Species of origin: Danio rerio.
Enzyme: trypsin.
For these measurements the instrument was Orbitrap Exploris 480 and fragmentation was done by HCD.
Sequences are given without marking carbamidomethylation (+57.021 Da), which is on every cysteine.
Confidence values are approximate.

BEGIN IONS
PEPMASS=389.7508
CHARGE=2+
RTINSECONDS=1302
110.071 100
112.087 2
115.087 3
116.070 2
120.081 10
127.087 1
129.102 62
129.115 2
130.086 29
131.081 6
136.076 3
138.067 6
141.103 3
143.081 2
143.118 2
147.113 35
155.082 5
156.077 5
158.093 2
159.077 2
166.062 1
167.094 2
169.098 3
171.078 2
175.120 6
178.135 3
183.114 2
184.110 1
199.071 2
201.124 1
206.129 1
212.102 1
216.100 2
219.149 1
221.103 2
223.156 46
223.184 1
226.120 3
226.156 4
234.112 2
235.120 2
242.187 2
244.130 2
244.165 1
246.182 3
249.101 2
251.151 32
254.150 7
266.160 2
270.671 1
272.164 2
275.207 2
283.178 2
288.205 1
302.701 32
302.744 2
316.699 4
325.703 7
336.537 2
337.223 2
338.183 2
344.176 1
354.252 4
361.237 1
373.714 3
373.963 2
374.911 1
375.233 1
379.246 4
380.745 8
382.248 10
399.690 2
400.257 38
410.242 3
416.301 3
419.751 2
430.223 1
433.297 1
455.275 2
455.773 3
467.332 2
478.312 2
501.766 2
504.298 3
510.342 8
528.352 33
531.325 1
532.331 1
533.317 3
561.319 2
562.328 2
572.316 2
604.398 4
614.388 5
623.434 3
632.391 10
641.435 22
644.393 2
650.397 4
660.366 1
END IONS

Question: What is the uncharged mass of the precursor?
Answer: 777.487 Da, obtained as 2 × (m/z − 1.00728).

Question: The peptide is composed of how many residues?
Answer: It contains 7 residues.

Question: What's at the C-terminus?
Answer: K (lysine).

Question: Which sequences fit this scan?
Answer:
  HIKPGVK	good, 95%

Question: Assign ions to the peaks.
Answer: 110.071 = immonium H, 129.102 = y(1)-H2O, 223.156 = a(2), 400.257 = y(4), 147.113 = y(1), 528.352 = y(5), 251.151 = b(2), 130.086 = y(1)-NH3, 641.435 = y(6), 382.248 = y(4)-H2O, 632.391 = b(6), 380.745 = prec-H2O 2+, 254.150 = int PGV, 155.082 = int PG, 604.398 = a(6), 316.699 = b(6) 2+, 379.246 = b(3), 226.156 = int KP, 246.182 = y(2), 533.317 = b(5), 242.187 = int IK, 283.178 = int KPG, 361.237 = b(3)-H2O, 127.087 = int PG-CO

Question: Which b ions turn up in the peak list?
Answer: b2, b3, b5 and b6.